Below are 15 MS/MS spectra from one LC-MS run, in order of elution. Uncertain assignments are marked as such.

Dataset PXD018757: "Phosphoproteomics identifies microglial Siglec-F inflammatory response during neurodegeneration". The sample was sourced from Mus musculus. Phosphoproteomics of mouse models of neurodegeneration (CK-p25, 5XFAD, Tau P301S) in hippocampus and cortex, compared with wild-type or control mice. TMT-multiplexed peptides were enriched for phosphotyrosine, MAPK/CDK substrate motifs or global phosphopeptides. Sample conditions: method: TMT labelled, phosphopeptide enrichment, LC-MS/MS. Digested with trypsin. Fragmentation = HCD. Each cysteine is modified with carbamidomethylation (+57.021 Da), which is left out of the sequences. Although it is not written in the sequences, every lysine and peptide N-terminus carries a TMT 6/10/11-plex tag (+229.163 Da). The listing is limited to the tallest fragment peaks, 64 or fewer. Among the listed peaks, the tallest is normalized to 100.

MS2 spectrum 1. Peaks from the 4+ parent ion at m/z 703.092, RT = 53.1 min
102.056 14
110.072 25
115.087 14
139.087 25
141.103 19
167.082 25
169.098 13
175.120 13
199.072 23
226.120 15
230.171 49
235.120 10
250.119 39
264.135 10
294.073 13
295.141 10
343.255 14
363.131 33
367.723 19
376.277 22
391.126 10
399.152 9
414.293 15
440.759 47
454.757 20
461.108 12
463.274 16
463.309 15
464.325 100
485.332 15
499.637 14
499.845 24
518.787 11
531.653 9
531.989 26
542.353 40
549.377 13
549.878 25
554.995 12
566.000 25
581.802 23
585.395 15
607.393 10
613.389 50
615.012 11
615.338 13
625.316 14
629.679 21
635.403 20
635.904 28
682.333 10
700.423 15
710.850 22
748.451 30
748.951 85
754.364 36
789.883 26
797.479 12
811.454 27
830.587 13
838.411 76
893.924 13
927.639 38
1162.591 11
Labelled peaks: {"838.41": "y14++", "613.39": "b5", "230.17": "whole tag", "542.35": "b4", "754.36": "y12++", "811.45": "b7-H3PO4", "789.88": "y13++", "581.80": "y8++", "376.28": "y1", "710.85": "y11++", "367.72": "y4++", "585.40": "a5", "414.29": "b2", "485.33": "b3", "463.31": "y2", "343.26": "b1", "102.06": "immonium E", "625.32": "y9++", "893.92": "y15-NH3++", "1162.59": "y8", "682.33": "y10++"}
Call: LAAGAES[Phospho]PQPASGNSPSEDDRSK
ID confidence: secure, 99%
Modified residues: phosphorylation on S7
Share of listed intensity explained: 35%
Bonds covered: 15 of 22
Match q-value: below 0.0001
Taxon: Mus musculus
Neutral mass: 2808.339 Da

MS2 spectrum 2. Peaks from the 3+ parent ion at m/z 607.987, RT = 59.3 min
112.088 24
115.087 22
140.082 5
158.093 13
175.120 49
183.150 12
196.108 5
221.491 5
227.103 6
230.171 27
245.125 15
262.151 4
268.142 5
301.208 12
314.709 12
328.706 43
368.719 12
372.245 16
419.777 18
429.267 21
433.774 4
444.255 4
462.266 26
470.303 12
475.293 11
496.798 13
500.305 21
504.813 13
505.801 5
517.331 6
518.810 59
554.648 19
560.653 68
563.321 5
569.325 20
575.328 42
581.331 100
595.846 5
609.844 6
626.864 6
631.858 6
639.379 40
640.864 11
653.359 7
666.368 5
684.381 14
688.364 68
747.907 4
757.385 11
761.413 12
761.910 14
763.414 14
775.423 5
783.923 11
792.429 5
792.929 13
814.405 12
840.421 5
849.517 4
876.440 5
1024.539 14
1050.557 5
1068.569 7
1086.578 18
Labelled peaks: {"688.36": "y6", "518.81": "b9-H3PO4++", "175.12": "y1", "328.71": "b5++", "575.33": "prec-H3PO4+++", "639.38": "b5-NH3", "230.17": "whole tag", "462.27": "y4", "112.09": "immonium R-NH3", "429.27": "b3", "500.31": "b4", "372.25": "b2", "245.13": "y2-NH3", "158.09": "y1-NH3", "368.72": "b6-NH3++", "301.21": "b1", "475.29": "b8-H2O++", "757.39": "y7-H3PO4", "1068.57": "y10-H3PO4", "631.86": "b11-H3PO4++", "227.10": "int(PE)", "849.52": "b7-NH3", "262.15": "y2", "433.77": "b7++", "444.26": "y4-H2O"}
Call: AAGARPLTS[Phospho]PESLSR
ID confidence: favoured, 80%
Other contenders: AAGARPLT[Phospho]SPESLSR - outside chance, 15%
These differ only in where the modification sits.
Taxon: Mus musculus
Neutral mass: 1820.939 Da

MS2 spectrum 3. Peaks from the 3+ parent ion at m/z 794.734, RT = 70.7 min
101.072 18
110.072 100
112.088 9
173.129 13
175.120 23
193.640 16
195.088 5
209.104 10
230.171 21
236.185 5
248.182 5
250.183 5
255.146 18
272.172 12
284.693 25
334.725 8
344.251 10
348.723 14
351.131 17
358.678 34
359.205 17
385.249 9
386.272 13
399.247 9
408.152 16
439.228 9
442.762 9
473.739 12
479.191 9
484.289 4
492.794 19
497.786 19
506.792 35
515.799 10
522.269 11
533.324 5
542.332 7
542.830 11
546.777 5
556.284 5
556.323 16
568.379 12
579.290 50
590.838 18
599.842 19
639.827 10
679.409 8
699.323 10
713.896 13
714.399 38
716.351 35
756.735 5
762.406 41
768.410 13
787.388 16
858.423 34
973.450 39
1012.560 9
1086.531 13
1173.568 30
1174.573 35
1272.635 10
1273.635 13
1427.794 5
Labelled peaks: {"110.07": "immonium H", "579.29": "y5", "973.45": "y9", "716.35": "y6", "1174.57": "y11 isotope", "506.79": "b7-H3PO4++", "358.68": "y6++", "858.42": "y8", "1173.57": "y11", "284.69": "b3-H3PO4++", "175.12": "y1", "230.17": "whole tag", "599.84": "b9-H3PO4++", "255.15": "y2-NH3", "101.07": "immonium Q", "359.21": "y3", "787.39": "y7", "556.32": "b8-H3PO4++", "193.64": "b1++", "348.72": "b4-H3PO4++", "386.27": "b1", "713.90": "b11-H3PO4++", "1273.64": "y12 isotope", "1086.53": "y10", "568.38": "b3-H3PO4", "272.17": "y2", "522.27": "y4", "639.83": "b9-H2O++", "699.32": "y6-NH3", "209.10": "int(AH)", "1272.64": "y12", "439.23": "b5-H2O++", "112.09": "immonium R-NH3", "442.76": "b6-H3PO4++", "399.25": "b5-H3PO4++", "546.78": "b7-H2O++", "195.09": "int(HG)", "250.18": "b2++"}
Call: RIS[Phospho]QTSQVSIDAAHGYSPR
ID confidence: secure, 99%
Modified residues: phosphorylation on S3
Share of listed intensity explained: 71%
Bonds covered: 14 of 18
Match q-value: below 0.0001
Taxon: Mus musculus
Neutral mass: 2381.180 Da

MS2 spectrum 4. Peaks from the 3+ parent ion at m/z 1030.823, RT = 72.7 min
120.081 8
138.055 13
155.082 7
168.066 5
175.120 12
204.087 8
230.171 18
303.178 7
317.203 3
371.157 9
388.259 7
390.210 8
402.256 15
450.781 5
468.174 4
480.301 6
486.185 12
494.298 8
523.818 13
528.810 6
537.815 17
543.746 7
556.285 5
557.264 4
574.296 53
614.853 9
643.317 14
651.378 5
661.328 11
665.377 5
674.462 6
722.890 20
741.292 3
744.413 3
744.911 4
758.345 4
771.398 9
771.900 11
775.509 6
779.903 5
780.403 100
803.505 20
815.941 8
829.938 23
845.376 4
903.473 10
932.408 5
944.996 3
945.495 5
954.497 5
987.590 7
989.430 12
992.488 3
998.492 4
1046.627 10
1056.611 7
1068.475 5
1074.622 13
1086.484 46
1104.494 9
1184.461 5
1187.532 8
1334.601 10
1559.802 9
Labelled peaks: {"780.40": "b11++", "574.30": "y5", "1086.48": "y11-H3PO4", "829.94": "b12++", "803.51": "b3", "722.89": "b10++", "230.17": "whole tag", "537.82": "b6++", "402.26": "b3++", "643.32": "y6-H3PO4", "1074.62": "b6", "486.19": "int(PGTDD)", "989.43": "y10-H3PO4", "175.12": "y1", "771.90": "b11-H2O++ isotope", "1334.60": "y13-H3PO4", "1046.63": "a6", "903.47": "b13++", "771.40": "b11-H2O++", "614.85": "b8++", "371.16": "int(PGTD)", "1559.80": "b11", "494.30": "b5++", "390.21": "y3", "1187.53": "y12-H3PO4", "120.08": "immonium F", "155.08": "int(PG)", "543.75": "y11-H3PO4++", "987.59": "b5", "303.18": "y2", "1056.61": "b6-H2O", "775.51": "a3", "528.81": "b6-H2O++", "674.46": "b2", "945.50": "b14-H2O++ isotope", "665.38": "b9++", "932.41": "y9-H3PO4", "1184.46": "y11", "450.78": "b4++", "556.29": "y5-H2O", "557.26": "y5-NH3", "845.38": "y8-H3PO4", "758.35": "y7-H3PO4", "317.20": "b1", "741.29": "y6", "945.00": "b14-H2O++"}
Call: SKEPSSPGTDDVFTPGSSDS[Phospho]PSSQR
ID confidence: probable, 95%
Modified residues: phosphorylation on S20
Share of listed intensity explained: 83%
Bonds covered: 18 of 24
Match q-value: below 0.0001
Taxon: Mus musculus
Neutral mass: 3089.447 Da

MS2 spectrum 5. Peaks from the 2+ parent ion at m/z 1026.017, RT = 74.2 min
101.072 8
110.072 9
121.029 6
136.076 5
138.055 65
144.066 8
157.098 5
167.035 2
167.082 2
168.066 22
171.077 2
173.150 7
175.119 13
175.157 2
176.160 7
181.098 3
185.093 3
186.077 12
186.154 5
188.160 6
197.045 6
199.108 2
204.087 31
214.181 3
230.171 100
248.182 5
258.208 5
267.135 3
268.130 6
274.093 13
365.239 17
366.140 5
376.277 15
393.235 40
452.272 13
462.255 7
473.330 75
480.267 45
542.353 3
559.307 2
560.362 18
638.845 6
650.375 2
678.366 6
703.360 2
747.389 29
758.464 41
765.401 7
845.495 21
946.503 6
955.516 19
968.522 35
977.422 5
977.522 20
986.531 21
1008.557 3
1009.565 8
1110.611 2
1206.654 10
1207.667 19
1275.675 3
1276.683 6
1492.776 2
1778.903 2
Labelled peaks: {"230.17": "whole tag", "473.33": "y2", "480.27": "b2", "758.46": "y5", "393.24": "b1", "747.39": "b5-H3PO4", "845.50": "y6", "560.36": "y3", "365.24": "a1", "376.28": "y1", "452.27": "a2", "1206.65": "y9", "462.26": "b2-H2O", "678.37": "b4", "136.08": "immonium Y", "157.10": "int(SP-CO)", "185.09": "int(SP)", "1275.68": "y10-H3PO4", "1008.56": "y7", "181.10": "int(PT-H2O)", "542.35": "y3-H2O", "199.11": "int(PT)", "167.08": "int(SP-H2O)", "559.31": "b3-H2O", "650.38": "a4"}
Call: YSPTS[Phospho]PTYSPTSPK
ID confidence: probable, 85%
Other contenders: YSPTSPT[Phospho]YSPTSPK - outside chance, 10%
These differ only in where the modification sits.
Modified residues: phosphorylation on S5
Share of listed intensity explained: 53%
Bonds covered: 10 of 13
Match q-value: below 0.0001
Taxon: Mus musculus
Neutral mass: 2050.019 Da

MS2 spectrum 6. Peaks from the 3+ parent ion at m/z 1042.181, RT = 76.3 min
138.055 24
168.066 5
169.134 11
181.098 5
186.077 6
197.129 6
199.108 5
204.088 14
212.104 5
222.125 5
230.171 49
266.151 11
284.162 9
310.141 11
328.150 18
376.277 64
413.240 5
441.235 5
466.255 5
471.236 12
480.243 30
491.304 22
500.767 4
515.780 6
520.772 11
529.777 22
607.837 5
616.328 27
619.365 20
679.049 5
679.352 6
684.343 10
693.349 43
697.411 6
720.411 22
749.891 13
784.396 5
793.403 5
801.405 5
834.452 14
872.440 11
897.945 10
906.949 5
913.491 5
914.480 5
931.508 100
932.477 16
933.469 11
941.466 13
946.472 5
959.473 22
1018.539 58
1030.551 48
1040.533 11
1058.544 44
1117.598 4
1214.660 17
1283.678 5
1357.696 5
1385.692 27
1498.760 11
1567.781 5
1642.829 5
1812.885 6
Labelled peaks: {"931.51": "y6", "376.28": "y1", "1018.54": "y7", "230.17": "whole tag", "1030.55": "a8", "1058.54": "b8", "693.35": "b11++", "480.24": "b7++", "1385.69": "b11", "616.33": "b3", "491.30": "y2", "720.41": "y4", "959.47": "b7", "529.78": "b8++", "619.37": "y3", "328.15": "int(PTE)", "1214.66": "y9", "834.45": "y5", "941.47": "b7-H2O", "749.89": "b12++", "471.24": "b7-H2O++", "520.77": "b8-H2O++", "266.15": "int(SVP-H2O)", "169.13": "int(VP-CO)", "310.14": "int(PTE-H2O)", "1040.53": "b8-H2O", "872.44": "b6", "1498.76": "b12", "684.34": "b11-H2O++", "284.16": "int(SVP)", "1812.89": "b16-H3PO4", "197.13": "int(VP)", "784.40": "b13-H2O++", "181.10": "int(PT-H2O)", "801.41": "b5", "914.48": "y6-NH3", "212.10": "int(PN)", "1283.68": "y10-H3PO4", "1642.83": "b14", "906.95": "b16-H3PO4++", "466.26": "y6++", "913.49": "y6-H2O", "607.84": "y9++", "441.24": "int(PTEI)", "793.40": "b13++", "1567.78": "b13-H2O", "1357.70": "a11", "199.11": "int(PT)", "1117.60": "y8", "500.77": "y7-H2O++"}
Call: RDDGQASVPTEISGTS[Phospho]PVSPNTQDK
ID confidence: probable, 95%
Modified residues: phosphorylation on S16
Share of listed intensity explained: 88%
Bonds covered: 18 of 24
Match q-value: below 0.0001
Taxon: Mus musculus
Neutral mass: 3123.521 Da

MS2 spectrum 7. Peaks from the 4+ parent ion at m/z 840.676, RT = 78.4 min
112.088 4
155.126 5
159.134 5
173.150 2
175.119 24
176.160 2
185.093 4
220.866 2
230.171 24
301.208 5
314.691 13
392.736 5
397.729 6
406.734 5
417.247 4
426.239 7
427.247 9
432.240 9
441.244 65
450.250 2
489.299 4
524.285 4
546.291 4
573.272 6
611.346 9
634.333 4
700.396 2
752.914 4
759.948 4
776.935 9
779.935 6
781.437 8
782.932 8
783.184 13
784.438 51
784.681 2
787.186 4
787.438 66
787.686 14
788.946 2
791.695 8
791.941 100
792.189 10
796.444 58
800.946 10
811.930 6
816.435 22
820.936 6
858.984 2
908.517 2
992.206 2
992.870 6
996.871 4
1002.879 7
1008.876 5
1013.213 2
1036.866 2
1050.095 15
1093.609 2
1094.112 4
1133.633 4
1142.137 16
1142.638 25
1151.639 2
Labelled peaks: {"441.24": "b8-H3PO4++", "1142.64": "y16-H3PO4++ isotope", "175.12": "y1", "230.17": "whole tag", "1142.14": "y16-H3PO4++", "1050.10": "y14-H3PO4++", "314.69": "b5++", "611.35": "b5-NH3", "573.27": "b10-H2O++", "397.73": "b7-H2O++", "406.73": "b7++", "301.21": "b1", "112.09": "immonium R-NH3", "1094.11": "y15-H3PO4++ isotope", "417.25": "y3", "546.29": "y4", "759.95": "y8++", "908.52": "y11-H3PO4++", "858.98": "y10-H3PO4++", "1093.61": "y15-H3PO4++"}
Call: AGGGRPSS[Phospho]PSPSVVS[Phospho]EKEKEELER
ID confidence: favoured, 80%
Other contenders: AGGGRPSS[Phospho]PS[Phospho]PSVVSEKEKEELER - outside chance, 5%; AGGGRPS[Phospho]SPSPSVVS[Phospho]EKEKEELER - outside chance, 5%
These differ only in where the modification sits.
Taxon: Mus musculus
Neutral mass: 3358.675 Da

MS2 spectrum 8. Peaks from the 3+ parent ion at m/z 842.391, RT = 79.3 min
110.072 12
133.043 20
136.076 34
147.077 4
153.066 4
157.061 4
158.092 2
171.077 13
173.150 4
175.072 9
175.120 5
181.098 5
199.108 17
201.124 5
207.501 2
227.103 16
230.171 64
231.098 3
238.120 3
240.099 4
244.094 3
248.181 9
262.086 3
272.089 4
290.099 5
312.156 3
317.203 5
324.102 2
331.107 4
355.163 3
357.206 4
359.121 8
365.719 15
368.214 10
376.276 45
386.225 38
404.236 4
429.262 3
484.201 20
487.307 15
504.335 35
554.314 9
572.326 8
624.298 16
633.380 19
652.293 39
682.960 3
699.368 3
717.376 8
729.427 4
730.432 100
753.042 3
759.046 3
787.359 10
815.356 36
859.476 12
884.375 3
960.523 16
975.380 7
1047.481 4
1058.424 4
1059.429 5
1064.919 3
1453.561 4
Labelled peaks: {"730.43": "y4", "230.17": "whole tag", "376.28": "y1", "652.29": "b4", "386.23": "b2-H3PO4", "815.36": "b5", "504.34": "y2", "136.08": "immonium Y", "133.04": "immonium C(cam)", "484.20": "b2", "633.38": "y3", "199.11": "int(EP-CO)", "624.30": "a4", "960.52": "y6", "227.10": "int(EP)", "365.72": "y4++", "487.31": "y2-NH3", "859.48": "y5", "787.36": "a5", "175.07": "int(SS)", "554.31": "b4-H3PO4", "717.38": "b5-H3PO4", "975.38": "b6", "1059.43": "b7-H2O isotope", "317.20": "b1", "290.10": "int(SSD)", "157.06": "int(SS-H2O)", "272.09": "int(SSD-H2O)", "1058.42": "b7-H2O", "147.08": "int(SS-CO)", "357.21": "y4-NH3++", "231.10": "int(TE)", "355.16": "int(PEQ)", "262.09": "int(CT)", "324.10": "int(YC)"}
Call: SS[Phospho]PAYCTSSSDITEPEQK
ID confidence: secure, 98%
Modified residues: phosphorylation on S2
Share of listed intensity explained: 82%
Bonds covered: 11 of 17
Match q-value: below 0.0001
Taxon: Mus musculus
Neutral mass: 2524.151 Da

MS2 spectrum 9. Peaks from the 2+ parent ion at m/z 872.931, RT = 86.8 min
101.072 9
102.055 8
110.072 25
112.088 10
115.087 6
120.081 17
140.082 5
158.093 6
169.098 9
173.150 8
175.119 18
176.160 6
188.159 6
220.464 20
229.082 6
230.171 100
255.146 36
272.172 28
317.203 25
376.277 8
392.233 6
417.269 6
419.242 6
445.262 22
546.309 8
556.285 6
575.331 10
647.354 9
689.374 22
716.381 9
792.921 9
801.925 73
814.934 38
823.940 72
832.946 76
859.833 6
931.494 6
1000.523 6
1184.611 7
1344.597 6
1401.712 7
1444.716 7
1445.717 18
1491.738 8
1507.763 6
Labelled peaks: {"230.17": "whole tag", "823.94": "prec-H3PO4++", "255.15": "y2-NH3", "272.17": "y2", "317.20": "b1", "445.26": "b2", "689.37": "y6", "175.12": "y1", "120.08": "immonium F", "112.09": "immonium R-NH3", "575.33": "y5", "647.35": "b4", "716.38": "b5-H3PO4", "101.07": "immonium Q", "102.06": "immonium E", "546.31": "b3", "931.49": "y8", "1000.52": "y9-H3PO4", "419.24": "y3", "417.27": "a2", "158.09": "y1-NH3"}
Call: SQTTS[Phospho]LENGVFPR
ID confidence: secure, 98%
Modified residues: phosphorylation on S5
Share of listed intensity explained: 54%
Bonds covered: 10 of 12
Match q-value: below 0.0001
Taxon: Mus musculus
Neutral mass: 1743.847 Da

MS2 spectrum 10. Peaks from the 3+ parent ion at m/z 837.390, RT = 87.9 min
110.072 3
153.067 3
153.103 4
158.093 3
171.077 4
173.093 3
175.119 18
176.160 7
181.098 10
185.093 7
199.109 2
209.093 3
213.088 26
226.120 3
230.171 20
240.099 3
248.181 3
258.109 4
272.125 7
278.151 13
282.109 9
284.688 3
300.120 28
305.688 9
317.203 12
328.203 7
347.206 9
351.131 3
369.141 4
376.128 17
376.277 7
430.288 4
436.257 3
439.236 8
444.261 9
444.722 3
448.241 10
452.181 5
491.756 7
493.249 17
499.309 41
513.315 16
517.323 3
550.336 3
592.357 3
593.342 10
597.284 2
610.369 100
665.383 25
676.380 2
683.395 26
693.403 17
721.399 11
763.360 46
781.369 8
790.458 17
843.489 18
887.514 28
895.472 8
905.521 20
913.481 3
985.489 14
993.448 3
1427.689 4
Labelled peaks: {"610.37": "y5", "763.36": "b5-H2O", "499.31": "b3-H3PO4", "300.12": "int(SPD)", "887.51": "y8-H3PO4", "683.40": "b5-H3PO4", "213.09": "int(PD)", "230.17": "whole tag", "175.12": "y1", "790.46": "y7-H3PO4", "493.25": "y8++", "693.40": "y6-H3PO4", "376.13": "int(PPT[Phospho])", "513.32": "y4", "985.49": "y8", "317.20": "b1", "593.34": "y5-NH3", "347.21": "y6-H3PO4++", "444.26": "y8-H3PO4++", "282.11": "int(SPD-H2O)", "305.69": "y5++", "895.47": "b7-H3PO4", "781.37": "b5", "185.09": "int(PS)", "430.29": "b2", "1427.69": "b13-H3PO4", "258.11": "int(AAD)", "173.09": "int(TA)", "993.45": "b7", "158.09": "y1-NH3", "226.12": "int(PQ)", "444.72": "y7++", "436.26": "int(PPQL)", "597.28": "b3"}
Call: SLS[Phospho]PSPDSSTAADPPT[Phospho]PPQLR
ID confidence: probable, 95%
Modified residues: phosphorylation on S3 and phosphorylation on T16
Share of listed intensity explained: 73%
Bonds covered: 10 of 20
Taxon: Mus musculus
Neutral mass: 2509.148 Da

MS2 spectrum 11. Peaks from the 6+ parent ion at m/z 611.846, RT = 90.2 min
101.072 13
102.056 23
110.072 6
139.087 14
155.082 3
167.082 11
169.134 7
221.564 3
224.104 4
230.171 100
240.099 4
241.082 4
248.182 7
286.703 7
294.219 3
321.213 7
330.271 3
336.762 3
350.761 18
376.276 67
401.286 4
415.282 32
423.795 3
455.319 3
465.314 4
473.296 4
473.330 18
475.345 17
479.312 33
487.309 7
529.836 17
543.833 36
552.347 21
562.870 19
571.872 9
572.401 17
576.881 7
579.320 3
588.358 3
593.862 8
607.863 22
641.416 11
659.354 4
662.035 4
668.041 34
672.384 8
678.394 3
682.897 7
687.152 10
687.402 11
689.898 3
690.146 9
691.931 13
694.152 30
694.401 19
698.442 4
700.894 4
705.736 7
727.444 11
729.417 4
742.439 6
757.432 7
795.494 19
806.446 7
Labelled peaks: {"230.17": "whole tag", "376.28": "y1", "543.83": "b5++", "668.04": "b11+++", "479.31": "b4++", "415.28": "b3++", "102.06": "immonium E", "607.86": "b6++", "795.49": "y6-H3PO4", "350.76": "b2++", "475.35": "y2", "572.40": "y3", "691.93": "y9-H3PO4++", "101.07": "immonium Q", "727.44": "y10-H3PO4++", "641.42": "y4-H3PO4", "672.38": "b7++", "576.88": "y7-H3PO4++", "487.31": "int(EK)", "286.70": "y3++", "321.21": "y4-H3PO4++", "705.74": "b12+++", "729.42": "b13+++", "659.35": "int(GEKD)", "698.44": "y5-H3PO4", "700.89": "b8++", "473.30": "int(KD)", "294.22": "b1++", "588.36": "int(TEK)", "155.08": "int(PG)", "455.32": "int(KP)"}
Call: KLEQEQEGEKDIATEKPGS[Phospho]PVK
ID confidence: secure, 99%
Modified residues: phosphorylation on S19
Share of listed intensity explained: 65%
Bonds covered: 14 of 21
Taxon: Mus musculus
Neutral mass: 3665.032 Da

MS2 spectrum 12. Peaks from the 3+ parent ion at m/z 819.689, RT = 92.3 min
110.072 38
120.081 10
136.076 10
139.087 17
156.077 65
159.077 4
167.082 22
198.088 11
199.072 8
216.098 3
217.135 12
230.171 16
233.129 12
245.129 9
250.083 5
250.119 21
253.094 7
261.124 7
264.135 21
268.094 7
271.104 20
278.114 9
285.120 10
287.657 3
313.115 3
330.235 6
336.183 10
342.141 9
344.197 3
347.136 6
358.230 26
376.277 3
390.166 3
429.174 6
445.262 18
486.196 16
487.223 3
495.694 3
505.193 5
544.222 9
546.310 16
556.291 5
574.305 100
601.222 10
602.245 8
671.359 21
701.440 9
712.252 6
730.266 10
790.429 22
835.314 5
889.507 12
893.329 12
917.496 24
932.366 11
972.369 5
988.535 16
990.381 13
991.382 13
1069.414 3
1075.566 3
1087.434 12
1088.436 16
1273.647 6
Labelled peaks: {"574.31": "b3", "156.08": "y1", "110.07": "immonium H", "358.23": "b1", "917.50": "b6", "671.36": "b4", "271.10": "y2", "445.26": "b2", "546.31": "a3", "988.54": "b7", "486.20": "y5", "230.17": "whole tag", "1088.44": "y10 isotope", "991.38": "y9 isotope", "990.38": "y9", "233.13": "int(PY-CO)", "217.14": "int(PF-CO)", "1087.43": "y10", "893.33": "y8", "198.09": "int(SQ-H2O)", "601.22": "y6", "136.08": "immonium Y", "730.27": "y7", "120.08": "immonium F", "342.14": "y3", "245.13": "int(PF)", "544.22": "y10++", "602.25": "int(PPYED)", "253.09": "y2-H2O", "261.12": "int(PY)", "429.17": "y4", "330.24": "a1", "712.25": "y7-H2O", "972.37": "y9-H2O", "505.19": "int(PYED)", "556.29": "b3-H2O", "159.08": "int(AS)", "216.10": "int(SQ)", "390.17": "int(PYE)", "495.69": "y9++", "344.20": "int(PFV)", "1075.57": "b8", "487.22": "int(PPYE)"}
Call: QSEPFVASQS[Phospho]PPYEDGSADH
ID confidence: secure, 98%
Modified residues: phosphorylation on S10
Share of listed intensity explained: 75%
Bonds covered: 17 of 19
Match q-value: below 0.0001
Taxon: Mus musculus
Neutral mass: 2456.045 Da

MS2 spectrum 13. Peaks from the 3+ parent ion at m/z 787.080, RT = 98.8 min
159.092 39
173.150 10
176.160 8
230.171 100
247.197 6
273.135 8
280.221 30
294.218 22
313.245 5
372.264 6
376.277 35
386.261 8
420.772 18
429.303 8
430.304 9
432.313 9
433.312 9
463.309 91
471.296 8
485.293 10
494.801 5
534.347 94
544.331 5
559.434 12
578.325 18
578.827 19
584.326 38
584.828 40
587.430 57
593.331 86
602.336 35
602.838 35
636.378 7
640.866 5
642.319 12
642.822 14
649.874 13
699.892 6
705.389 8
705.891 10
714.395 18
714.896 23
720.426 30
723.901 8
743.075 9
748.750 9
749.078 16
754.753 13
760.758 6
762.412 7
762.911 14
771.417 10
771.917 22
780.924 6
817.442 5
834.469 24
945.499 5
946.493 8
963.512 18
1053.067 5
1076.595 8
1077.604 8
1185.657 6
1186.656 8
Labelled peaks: {"230.17": "whole tag", "534.35": "y3", "463.31": "y2", "593.33": "b7-H3PO4++", "587.43": "b1", "159.09": "immonium W", "376.28": "y1", "720.43": "y4", "834.47": "y5", "714.90": "b9-H3PO4++ isotope", "294.22": "b1++", "420.77": "b4-H3PO4++", "714.40": "b9-H3PO4++", "963.51": "y6", "642.82": "b7++ isotope", "649.87": "b8-H3PO4++", "559.43": "a1", "642.32": "b7++", "485.29": "b5-H3PO4++", "771.42": "b10-H3PO4++", "1077.60": "y7 isotope", "386.26": "b3++", "1076.60": "y7", "946.49": "y6-NH3", "1186.66": "b7-H3PO4 isotope", "1185.66": "b7-H3PO4", "945.50": "y6-H2O", "817.44": "y5-NH3"}
Call: KPSS[Phospho]ETDIENWASK
ID confidence: probable, 90%
Other contenders: KPS[Phospho]SETDIENWASK - outside chance, 5%
These differ only in where the modification sits.
Modified residues: phosphorylation on S4
Share of listed intensity explained: 63%
Bonds covered: 9 of 13
Taxon: Mus musculus
Neutral mass: 2358.218 Da

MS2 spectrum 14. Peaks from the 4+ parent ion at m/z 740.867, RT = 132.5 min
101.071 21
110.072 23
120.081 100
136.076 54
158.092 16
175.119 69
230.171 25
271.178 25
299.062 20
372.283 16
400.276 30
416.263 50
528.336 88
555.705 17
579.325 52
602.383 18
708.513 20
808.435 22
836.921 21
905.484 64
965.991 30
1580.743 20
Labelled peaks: {"120.08": "immonium F", "528.34": "b3", "175.12": "y1", "905.48": "y8", "136.08": "immonium Y", "579.33": "y5", "416.26": "y4", "400.28": "b2", "271.18": "y2-NH3", "230.17": "whole tag", "110.07": "immonium H", "808.44": "y7", "101.07": "immonium Q", "836.92": "b13-H3PO4++", "158.09": "y1-NH3", "372.28": "a2"}
Call: GLQFGS[Phospho]SFQRHSEPSTPTQYGALR
ID confidence: outside chance, 35%
Other contenders: GLQFGSS[Phospho]FQRHSEPSTPTQYGALR - outside chance, 20%; GLQFGSSFQRHS[Phospho]EPSTPTQYGALR - outside chance, 20%; GLQFGSSFQRHSEPST[Phospho]PTQYGALR - outside chance, 10%
These differ only in where the modification sits.
Taxon: Mus musculus
Neutral mass: 2959.439 Da

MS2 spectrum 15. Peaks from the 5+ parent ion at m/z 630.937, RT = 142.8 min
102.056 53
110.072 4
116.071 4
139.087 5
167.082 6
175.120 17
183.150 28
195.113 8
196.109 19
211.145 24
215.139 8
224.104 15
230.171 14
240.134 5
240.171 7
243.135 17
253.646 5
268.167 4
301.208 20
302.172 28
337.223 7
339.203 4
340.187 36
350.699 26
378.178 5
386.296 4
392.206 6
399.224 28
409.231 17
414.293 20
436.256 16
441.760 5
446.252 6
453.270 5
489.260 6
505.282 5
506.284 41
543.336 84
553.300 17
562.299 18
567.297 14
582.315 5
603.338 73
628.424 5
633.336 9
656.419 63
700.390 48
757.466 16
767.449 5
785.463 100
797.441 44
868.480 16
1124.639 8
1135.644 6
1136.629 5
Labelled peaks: {"785.46": "b5", "543.34": "b3", "603.34": "y5", "656.42": "b4", "102.06": "immonium E", "700.39": "y6", "797.44": "y7", "506.28": "y4", "340.19": "int(LEP)", "302.17": "y5++", "183.15": "int(PL-CO)", "399.22": "y7++", "350.70": "y6++", "211.15": "int(PL)", "414.29": "b2", "301.21": "b1", "409.23": "y3", "175.12": "y1", "243.14": "int(LE)", "436.26": "int(PPGLA)", "868.48": "y8", "757.47": "a5", "230.17": "whole tag", "195.11": "int(PP)", "1124.64": "b8", "215.14": "int(LE-CO)", "489.26": "y4-NH3", "1135.64": "y11", "392.21": "y3-NH3", "628.42": "a4", "453.27": "int(LEPL)", "767.45": "b5-H2O", "253.65": "y4++", "582.32": "int(PLELE)", "268.17": "int(PGL)", "110.07": "immonium H", "386.30": "a2", "339.20": "int(PGLA)"}
Call: ALELEPLELEGSLAGS[Phospho]PPGLAPPPPPHR
ID confidence: favoured, 75%
Other contenders: ALELEPLELEGS[Phospho]LAGSPPGLAPPPPPHR - outside chance, 20%
These differ only in where the modification sits.
Taxon: Mus musculus
Neutral mass: 3149.649 Da